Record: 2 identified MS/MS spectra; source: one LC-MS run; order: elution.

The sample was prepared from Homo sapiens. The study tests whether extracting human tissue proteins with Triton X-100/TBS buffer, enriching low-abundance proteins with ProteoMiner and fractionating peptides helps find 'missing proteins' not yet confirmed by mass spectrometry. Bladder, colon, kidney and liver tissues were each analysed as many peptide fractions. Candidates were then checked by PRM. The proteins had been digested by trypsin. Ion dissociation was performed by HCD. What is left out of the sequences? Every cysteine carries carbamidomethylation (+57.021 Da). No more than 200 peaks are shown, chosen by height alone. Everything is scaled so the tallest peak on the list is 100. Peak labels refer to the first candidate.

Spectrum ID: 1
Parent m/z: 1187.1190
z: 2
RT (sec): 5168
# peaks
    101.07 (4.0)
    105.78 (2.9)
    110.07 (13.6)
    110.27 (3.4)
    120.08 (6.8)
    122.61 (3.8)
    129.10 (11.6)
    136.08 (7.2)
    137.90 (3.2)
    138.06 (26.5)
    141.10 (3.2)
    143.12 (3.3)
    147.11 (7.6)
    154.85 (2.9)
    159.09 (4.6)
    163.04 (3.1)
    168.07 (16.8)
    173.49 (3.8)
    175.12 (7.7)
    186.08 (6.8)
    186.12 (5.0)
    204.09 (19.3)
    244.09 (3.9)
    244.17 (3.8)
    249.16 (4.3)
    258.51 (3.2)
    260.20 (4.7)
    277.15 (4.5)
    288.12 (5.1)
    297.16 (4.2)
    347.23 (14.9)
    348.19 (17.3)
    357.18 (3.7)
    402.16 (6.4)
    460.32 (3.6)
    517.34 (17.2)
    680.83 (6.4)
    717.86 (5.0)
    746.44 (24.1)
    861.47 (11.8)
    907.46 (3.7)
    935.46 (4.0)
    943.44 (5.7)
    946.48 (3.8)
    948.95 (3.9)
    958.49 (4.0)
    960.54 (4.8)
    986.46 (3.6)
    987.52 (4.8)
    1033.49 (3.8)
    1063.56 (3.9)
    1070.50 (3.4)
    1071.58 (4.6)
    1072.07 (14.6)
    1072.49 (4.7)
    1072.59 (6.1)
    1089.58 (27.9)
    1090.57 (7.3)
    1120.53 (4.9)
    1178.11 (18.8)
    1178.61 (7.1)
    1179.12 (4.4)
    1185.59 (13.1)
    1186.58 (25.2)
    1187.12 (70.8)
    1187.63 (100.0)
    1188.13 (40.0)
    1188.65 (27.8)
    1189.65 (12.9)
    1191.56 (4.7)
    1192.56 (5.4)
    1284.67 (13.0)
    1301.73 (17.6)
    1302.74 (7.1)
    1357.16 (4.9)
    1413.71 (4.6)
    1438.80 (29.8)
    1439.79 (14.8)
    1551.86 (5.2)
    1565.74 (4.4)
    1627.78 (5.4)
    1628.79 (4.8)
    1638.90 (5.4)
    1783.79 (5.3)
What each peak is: 147.11 is y_1 +K | 260.20 is y_2 +L | 347.23 is y_3 +S | 460.32 is y_4 +L | 517.34 is y_5 +G | 746.44 is y_7 +TQ | 861.47 is y_8 +D | 960.54 is y_9 +V | 1089.58 is y_10 +E | 1301.73 is y_12 +LV | 1438.80 is y_13 +H | 1551.86 is y_14 +I | 1638.90 is y_15 +S | 958.49 is y_17(2+) +NY | 1072.07 is y_20(2+) +GLG | 288.12 is b_3 +TEG | 935.46 is b_9 | 1072.49 is b_10 +H | 1284.67 is b_12 +LV | 1413.71 is b_13 +E | 1627.78 is b_15 +VD | 129.10 is y_1-H2O | 1071.58 is y_10-H2O | 1063.56 is y_20-NH3(2+) | 948.95 is b_18-NH3(2+) | 907.46 is a_9 | 1178.11 is precursor-H2O(2+) | 1187.12 is precursor(2+) | 357.18 is int EGLG | 402.16 is int DTQG | 101.07 is immonium Q | 110.07 is immonium H | 136.08 is immonium Y | 1072.59 is y_10-H2O isotope | 1090.57 is y_10 isotope | 1178.61 is precursor-H2O(2+) isotope | 1179.12 is precursor-H2O(2+) 2nd isotope | 1187.63 is precursor(2+) isotope | 1188.13 is precursor(2+) 2nd isotope | 1302.74 is y_12 isotope | 1439.79 is y_13 isotope | 1628.79 is b_15 isotope
Interpretation: TEGLGNYSIHLVEVDTQGLSLK (prob. 99%)

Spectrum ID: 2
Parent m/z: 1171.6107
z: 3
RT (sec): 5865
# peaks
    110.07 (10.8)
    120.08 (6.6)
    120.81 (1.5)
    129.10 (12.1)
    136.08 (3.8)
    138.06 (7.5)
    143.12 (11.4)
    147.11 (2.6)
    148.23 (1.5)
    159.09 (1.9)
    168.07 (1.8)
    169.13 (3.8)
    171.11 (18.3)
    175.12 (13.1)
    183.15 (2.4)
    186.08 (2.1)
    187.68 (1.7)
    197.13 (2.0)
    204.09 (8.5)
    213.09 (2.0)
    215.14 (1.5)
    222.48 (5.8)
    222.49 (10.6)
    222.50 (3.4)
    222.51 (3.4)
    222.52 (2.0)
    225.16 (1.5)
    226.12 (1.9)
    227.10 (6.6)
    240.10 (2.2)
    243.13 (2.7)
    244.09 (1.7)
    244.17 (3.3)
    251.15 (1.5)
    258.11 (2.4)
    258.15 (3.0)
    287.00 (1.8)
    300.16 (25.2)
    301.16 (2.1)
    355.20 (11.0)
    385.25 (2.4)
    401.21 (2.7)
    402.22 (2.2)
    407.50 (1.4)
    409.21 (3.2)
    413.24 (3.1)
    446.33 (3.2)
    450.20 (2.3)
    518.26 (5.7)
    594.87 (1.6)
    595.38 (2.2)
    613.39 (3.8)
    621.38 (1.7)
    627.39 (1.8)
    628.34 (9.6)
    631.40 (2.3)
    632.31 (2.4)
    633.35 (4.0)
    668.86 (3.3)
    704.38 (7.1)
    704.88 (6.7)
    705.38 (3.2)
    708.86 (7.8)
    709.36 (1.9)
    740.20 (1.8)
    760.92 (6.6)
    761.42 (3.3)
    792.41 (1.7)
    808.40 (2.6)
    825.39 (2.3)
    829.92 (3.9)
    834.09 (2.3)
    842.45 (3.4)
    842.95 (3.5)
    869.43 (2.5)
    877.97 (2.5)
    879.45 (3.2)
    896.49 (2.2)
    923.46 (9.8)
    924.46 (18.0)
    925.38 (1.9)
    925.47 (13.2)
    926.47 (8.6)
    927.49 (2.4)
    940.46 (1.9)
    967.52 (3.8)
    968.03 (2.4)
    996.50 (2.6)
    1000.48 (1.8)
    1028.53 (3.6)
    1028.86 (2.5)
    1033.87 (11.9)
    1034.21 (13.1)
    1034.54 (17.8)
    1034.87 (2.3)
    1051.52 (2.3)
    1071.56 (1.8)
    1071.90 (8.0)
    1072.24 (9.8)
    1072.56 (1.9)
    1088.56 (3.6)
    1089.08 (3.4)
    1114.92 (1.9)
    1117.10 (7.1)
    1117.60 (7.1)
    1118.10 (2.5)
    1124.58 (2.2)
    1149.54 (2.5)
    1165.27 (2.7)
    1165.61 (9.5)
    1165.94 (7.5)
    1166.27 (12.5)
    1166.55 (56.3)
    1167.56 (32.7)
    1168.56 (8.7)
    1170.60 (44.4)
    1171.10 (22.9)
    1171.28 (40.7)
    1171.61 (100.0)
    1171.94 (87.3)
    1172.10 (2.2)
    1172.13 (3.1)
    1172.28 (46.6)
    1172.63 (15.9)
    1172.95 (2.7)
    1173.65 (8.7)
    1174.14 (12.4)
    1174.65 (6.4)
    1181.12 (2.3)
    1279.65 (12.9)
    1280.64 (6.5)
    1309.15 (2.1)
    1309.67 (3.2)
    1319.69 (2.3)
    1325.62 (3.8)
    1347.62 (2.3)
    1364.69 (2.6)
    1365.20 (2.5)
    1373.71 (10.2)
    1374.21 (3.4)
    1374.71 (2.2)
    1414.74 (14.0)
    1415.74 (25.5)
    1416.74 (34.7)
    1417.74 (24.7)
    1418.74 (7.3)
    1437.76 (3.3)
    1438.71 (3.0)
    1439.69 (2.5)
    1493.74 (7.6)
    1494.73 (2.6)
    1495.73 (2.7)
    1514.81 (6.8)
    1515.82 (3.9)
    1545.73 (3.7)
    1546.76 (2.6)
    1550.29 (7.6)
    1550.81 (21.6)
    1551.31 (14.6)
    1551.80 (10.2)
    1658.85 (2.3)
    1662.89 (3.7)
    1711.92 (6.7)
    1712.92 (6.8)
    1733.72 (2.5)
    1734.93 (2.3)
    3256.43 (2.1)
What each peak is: 175.12 is y_1 +R | 869.43 is y_7 | 940.46 is y_8 +A | 1166.55 is y_10 +PE | 1279.65 is y_11 +L | 708.86 is y_12(2+) +H | 1545.73 is y_13 +E | 1658.85 is y_14 +L | 829.92 is y_14(2+) | 879.45 is y_15(2+) +V | 996.50 is y_17(2+) +YA | 1088.56 is y_19(2+) +AI | 1309.15 is y_23(2+) | 1550.29 is y_27(2+) | 171.11 is b_2 +AV | 300.16 is b_3 +E | 413.24 is b_4 +L | 633.35 is b_11(2+) | 668.86 is b_12(2+) +A | 704.38 is b_13(2+) +A | 760.92 is b_14(2+) +I | 842.45 is b_15(2+) +Y | 877.97 is b_16(2+) +A | 1117.10 is b_20(2+) | 1149.54 is y_10-NH3 | 1364.69 is y_24-NH3(2+) | 1319.69 is b_12-NH3 | 143.12 is a_2 | 385.25 is a_4 | 1165.27 is precursor-H2O(3+) | 1165.61 is precursor-NH3(3+) | 1171.28 is precursor(3+) | 215.14 is int EL-CO | 227.10 is int PE | 240.10 is int QE-H2O | 243.13 is int EL | 251.15 is int HL | 258.11 is int QE | 258.15 is int EK | 355.20 is int PEK | 110.07 is immonium H | 136.08 is immonium Y | 301.16 is b_3 isotope | 704.88 is b_13(2+) isotope | 705.38 is b_13(2+) 2nd isotope | 709.36 is y_12(2+) isotope | 761.42 is b_14(2+) isotope | 842.95 is b_15(2+) isotope | 1117.60 is b_20(2+) isotope | 1118.10 is b_20(2+) 2nd isotope | 1165.94 is precursor-NH3(3+) isotope | 1166.27 is precursor-NH3(3+) 2nd isotope | 1167.56 is y_10 isotope | 1168.56 is y_10 2nd isotope | 1171.61 is precursor(3+) isotope | 1171.94 is precursor(3+) 2nd isotope | 1172.28 is precursor(3+) 3rd isotope | 1280.64 is y_11 isotope | 1365.20 is y_24-NH3(2+) isotope | 1550.81 is y_27(2+) isotope | 1551.31 is y_27(2+) 2nd isotope | 1551.80 is y_27(2+) 3rd isotope
Interpretation: AVELPEKQEQLAAIYAVLEHLPEANHNSLER at M+1 (prob. 90%)